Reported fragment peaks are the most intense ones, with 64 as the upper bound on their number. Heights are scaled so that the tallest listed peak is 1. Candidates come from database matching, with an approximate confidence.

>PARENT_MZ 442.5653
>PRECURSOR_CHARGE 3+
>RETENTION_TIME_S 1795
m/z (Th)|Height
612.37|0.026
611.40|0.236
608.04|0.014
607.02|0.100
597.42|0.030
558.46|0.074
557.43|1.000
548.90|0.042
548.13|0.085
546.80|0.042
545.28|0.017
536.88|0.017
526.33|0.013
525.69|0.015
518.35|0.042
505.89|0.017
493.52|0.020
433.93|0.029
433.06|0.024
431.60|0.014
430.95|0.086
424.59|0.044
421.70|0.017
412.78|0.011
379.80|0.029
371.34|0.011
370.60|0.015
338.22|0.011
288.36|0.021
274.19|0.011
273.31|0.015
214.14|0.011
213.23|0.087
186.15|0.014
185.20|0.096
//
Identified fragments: a2 (185.20); b2 (213.23); y2 (288.36); b9-18^2 (430.95); y10^2 (557.43); y11^2 (607.02)
First choice: LVGAHTDSPC(+57.02)LR
Match probability: 0.99
Lower-ranked matches: none found
Mods: carbamidomethylation on C10
Calculated monoisotopic mass: 1324.6558 Da
Precursor mass error: +13.8 ppm
Intensity explained: 60%
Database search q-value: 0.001
Stretches of unproven order: G3-C10, L11-R12

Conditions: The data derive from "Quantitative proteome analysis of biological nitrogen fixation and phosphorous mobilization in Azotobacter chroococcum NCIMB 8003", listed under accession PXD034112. The sample: organism: Azotobacter chroococcum; strain: NCIMB 8003; material: cells. Enzymatic digestion was performed using trypsin. Acquired on Orbitrap Fusion with CID. Low-resolution MS/MS; allow 0.5 m/z on fragment masses.